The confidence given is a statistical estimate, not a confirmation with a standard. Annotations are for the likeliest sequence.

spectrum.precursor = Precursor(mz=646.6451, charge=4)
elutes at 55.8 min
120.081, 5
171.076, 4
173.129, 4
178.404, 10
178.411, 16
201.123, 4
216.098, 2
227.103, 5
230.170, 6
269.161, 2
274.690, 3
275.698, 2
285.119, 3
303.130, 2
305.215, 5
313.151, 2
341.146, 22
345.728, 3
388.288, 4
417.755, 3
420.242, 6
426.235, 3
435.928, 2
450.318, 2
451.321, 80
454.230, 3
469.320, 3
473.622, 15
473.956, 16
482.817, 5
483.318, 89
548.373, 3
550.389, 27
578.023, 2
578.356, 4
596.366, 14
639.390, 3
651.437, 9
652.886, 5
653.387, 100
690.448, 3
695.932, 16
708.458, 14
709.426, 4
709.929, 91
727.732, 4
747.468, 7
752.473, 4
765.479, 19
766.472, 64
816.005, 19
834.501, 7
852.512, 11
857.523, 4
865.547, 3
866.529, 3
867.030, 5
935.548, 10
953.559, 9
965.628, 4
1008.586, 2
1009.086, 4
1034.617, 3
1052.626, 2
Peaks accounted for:
451.321 → y1 +K[+304.2071]
550.389 → y2 +V
275.698 → y2(2+)
651.437 → y3 +T
708.458 → y4 +G
765.479 → y5 +G
852.512 → y6 +S
953.559 → y7 +T
1052.626 → y8 +V
420.242 → b1 +[+304.2071]-D
965.628 → b3 +LK[+304.2071]
483.318 → b3(2+)
596.366 → b5(2+) +PE
653.387 → b6(2+) +N
709.929 → b7(2+) +I
766.472 → b8(2+) +L
816.005 → b9(2+) +V
866.529 → b10(2+) +T
690.448 → y4-H2O
345.728 → y4-H2O(2+)
747.468 → y5-H2O
834.501 → y6-H2O
417.755 → y6-H2O(2+)
935.548 → y7-H2O
1034.617 → y8-H2O
857.523 → b10-H2O(2+)
1008.586 → b14-H2O(2+)
1009.086 → b14-NH3(2+)
173.129 → int(VT-CO)
201.123 → int(VT)
216.098 → int(GGT)
227.103 → int(PE)
303.130 → int(TSGG)
341.146 → int(PEN)
454.230 → int(PENI)
305.215 → intact tag
867.030 → b10(2+)+i
Leading candidate: [+304.2071]-DLK[+304.2071]PENILVTSGGTVK[+304.2071], probability 99%
Modifications: a TMTpro tag on the N-terminus, a TMTpro tag on K3 and a TMTpro tag on K16
Molecular formula: C97[13C]21H202N22[15N]6O34
Matched intensity: 81%
Cleavages seen: 13 of 15
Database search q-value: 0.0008
Source protein: Cyclin-dependent kinase 4 (CDK4, P11802)
Location: 140-155
Protein's organism: Homo sapiens
Measured neutral mass: 2582.551 Da

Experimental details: Material from Homo sapiens was analysed. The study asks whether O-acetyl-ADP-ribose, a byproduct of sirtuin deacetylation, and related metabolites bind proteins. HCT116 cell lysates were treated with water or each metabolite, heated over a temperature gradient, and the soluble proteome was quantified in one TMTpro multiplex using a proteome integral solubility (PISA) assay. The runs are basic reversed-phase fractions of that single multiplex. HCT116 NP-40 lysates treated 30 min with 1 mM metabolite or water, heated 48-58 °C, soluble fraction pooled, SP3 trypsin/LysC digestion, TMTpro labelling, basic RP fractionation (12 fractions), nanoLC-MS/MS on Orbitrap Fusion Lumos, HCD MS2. Experimental condition: strain: HCT116; material: cell lysate; extract: soluble fraction after 48-58 °C heat gradient; multiplexed treatments: water control, O-acetyl-ADP-ribose, ADP-ribose, nicotinamide, NAD, AMP (1 mM each). Proteins were subjected to digestion with trypsin. Peptides were fragmented with HCD and the spectra were recorded on Orbitrap Fusion Lumos.